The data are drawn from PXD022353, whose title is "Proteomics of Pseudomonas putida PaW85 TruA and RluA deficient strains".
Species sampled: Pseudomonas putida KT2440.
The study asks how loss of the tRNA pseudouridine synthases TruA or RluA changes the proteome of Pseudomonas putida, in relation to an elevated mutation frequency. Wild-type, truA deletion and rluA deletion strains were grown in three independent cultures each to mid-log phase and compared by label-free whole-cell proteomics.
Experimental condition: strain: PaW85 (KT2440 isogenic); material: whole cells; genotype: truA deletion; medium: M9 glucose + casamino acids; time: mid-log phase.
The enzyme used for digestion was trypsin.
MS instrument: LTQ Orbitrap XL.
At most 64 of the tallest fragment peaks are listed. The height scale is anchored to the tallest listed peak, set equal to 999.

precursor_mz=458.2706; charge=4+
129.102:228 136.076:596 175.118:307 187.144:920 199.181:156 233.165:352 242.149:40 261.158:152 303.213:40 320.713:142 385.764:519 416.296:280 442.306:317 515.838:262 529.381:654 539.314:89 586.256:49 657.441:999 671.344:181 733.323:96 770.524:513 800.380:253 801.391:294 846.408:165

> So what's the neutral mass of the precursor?
Neutral mass: 1829.053 Da; formula: (m/z − 1.00728) × 4.

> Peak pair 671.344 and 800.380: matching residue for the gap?
The spacing comes out at 129.036. That corresponds to glutamate (E), residue mass 129.043.

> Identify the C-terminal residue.
Residue: arginine (R).

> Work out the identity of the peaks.
175.118  y(1)
187.144  a(2)
233.165  internal FL-CO
242.149  internal IQ
261.158  internal FL
303.213  y(2)
320.713  y(5)-NH3²⁺
385.764  y(6)²⁺
416.296  y(3)
442.306  y(7)²⁺
515.838  y(8)²⁺
529.381  y(4)
539.314  y(13)³⁺
657.441  y(5)
671.344  b(6)
770.524  y(6)
800.380  b(7)

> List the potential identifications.
TIRQDGEFLIQLIKR - 99%